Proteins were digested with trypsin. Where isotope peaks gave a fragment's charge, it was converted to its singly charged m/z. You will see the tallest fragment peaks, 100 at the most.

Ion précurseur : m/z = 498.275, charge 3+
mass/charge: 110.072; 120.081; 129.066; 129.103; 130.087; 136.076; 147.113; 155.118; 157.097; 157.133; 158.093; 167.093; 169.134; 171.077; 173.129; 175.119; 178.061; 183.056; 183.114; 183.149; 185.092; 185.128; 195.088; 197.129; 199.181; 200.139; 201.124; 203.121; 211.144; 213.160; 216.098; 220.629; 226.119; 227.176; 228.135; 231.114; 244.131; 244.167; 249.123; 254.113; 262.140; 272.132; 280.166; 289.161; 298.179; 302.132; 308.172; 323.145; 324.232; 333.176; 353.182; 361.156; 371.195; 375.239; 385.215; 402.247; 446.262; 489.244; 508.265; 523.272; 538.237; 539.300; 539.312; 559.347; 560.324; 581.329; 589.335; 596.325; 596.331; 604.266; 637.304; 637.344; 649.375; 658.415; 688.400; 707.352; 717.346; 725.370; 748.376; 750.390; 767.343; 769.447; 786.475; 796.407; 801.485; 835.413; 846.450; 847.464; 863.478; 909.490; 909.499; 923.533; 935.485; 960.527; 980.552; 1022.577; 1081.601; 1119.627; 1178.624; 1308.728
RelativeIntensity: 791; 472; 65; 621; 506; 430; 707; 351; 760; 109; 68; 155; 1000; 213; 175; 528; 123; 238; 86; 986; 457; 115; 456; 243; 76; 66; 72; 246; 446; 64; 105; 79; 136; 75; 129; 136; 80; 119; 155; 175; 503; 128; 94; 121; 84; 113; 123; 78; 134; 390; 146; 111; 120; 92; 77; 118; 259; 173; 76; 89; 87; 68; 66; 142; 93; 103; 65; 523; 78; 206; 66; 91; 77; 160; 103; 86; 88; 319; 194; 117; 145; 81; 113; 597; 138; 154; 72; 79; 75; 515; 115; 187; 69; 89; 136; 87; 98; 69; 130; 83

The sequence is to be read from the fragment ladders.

For precursor m/z 498.275 and charge 3+: neutral mass 1491.803 Da.

y series, C-terminal residue first, counted from water plus a proton (19.018):
y1 147.113: +128.095 = K
y2 262.140: +115.027 = D
y3 333.176: +71.036 = A
y4 446.262: +113.086 = L/I
y5 559.347: +113.085 = L/I
y6 658.415: +99.068 = V
y7 786.475: +128.060 = Q
y8 923.533: +137.058 = H
y9 980.552: +57.019 = G
y10 1081.601: +101.049 = T
y12 1308.728: +227.127 = a gap, perhaps A + R, or L/I + N, or Q + V
The last y ion falls 184.08 short of MH+, which corresponds to a gap, perhaps P + S

For the b series, read from the N-terminus and start from a proton (1.007):
b2 185.092: +184.085 = a gap, perhaps P + S
b3 298.179: +113.087 = L/I
b ion 707.352: +409.173 = a gap, left open
b ion 835.413: +128.061 = Q

Between the cleavages of b 298.179 and y 1081.601, by the precursor mass: 114.04 = N

These steps get as far as <184.085>LNTGHQVLLADK, leaving the gaps open. L stands for leucine or isoleucine, which have the same mass.

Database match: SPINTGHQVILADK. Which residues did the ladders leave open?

184.085: SP, 184.085 by calculation
Whole peptide: calculated 1491.805 Da, measured 1491.803.

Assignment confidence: near certain, 99%
Ion assignments:
* 110.072 = imm. H
* 129.103 = y1-H2O
* 130.087 = y1-NH3
* 147.113 = y1
* 157.097 = a2
* 167.093 = y3++
* 185.092 = b2
* 244.131 = y2-H2O
* 262.140 = y2
* 280.166 = b3-H2O
* 298.179 = b3
* 323.145 = internal-GHQ
* 333.176 = y3
* 446.262 = y4
* 559.347 = y5
* 658.415 = y6
* 707.352 = b7
* 769.447 = y7-NH3
* 786.475 = y7
* 835.413 = b8
* 923.533 = y8
* 980.552 = y9
* 1081.601 = y10
* 1178.624 = y11-NH3
* 1308.728 = y12